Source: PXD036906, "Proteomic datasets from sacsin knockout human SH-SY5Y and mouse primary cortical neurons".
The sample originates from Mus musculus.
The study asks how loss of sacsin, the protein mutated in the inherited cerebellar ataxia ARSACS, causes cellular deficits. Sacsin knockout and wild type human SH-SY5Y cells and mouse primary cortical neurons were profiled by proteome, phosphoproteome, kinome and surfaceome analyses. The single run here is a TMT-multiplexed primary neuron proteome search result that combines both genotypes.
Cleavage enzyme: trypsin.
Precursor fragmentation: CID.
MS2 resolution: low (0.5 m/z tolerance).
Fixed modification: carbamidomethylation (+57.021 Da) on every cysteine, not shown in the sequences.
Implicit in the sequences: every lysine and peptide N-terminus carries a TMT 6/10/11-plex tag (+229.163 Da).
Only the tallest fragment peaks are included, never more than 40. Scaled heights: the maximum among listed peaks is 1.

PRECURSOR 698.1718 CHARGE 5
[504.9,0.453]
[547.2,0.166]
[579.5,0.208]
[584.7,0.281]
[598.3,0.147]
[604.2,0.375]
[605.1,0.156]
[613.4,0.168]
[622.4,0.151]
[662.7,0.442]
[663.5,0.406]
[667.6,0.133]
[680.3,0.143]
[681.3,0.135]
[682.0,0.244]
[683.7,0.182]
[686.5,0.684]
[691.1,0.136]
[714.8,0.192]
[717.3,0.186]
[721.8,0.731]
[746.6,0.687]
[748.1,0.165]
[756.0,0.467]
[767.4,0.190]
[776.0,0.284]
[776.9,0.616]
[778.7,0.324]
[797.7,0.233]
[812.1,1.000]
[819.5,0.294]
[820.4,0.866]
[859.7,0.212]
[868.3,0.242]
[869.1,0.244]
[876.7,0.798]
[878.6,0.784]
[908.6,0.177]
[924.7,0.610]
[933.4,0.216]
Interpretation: SGVPEALRGEVWQLLAGCHNNDHLVEK
ID confidence: 99%
Alternatives: none
Molecular formula: C147[13C]8H246N42[15N]2O45S | Theoretical neutral mass: 3485.8244 Da | Error: -0.5 ppm | Intensity explained: 36% | Bonds covered: 10 of 26 | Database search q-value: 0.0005 | Precursor neutral mass: 3485.823 Da
Interpreted peaks:
y3: 604.2
y4: 717.3
y10 2+: 748.1
y13 3+: 579.5
y16 3+: 721.8
b10 2+: 613.4
b12 2+: 756.0
b13 2+: 820.4
b14 2+: 876.7
b15 2+: 933.4
b22 3+: 878.6
y3 iso1: 605.1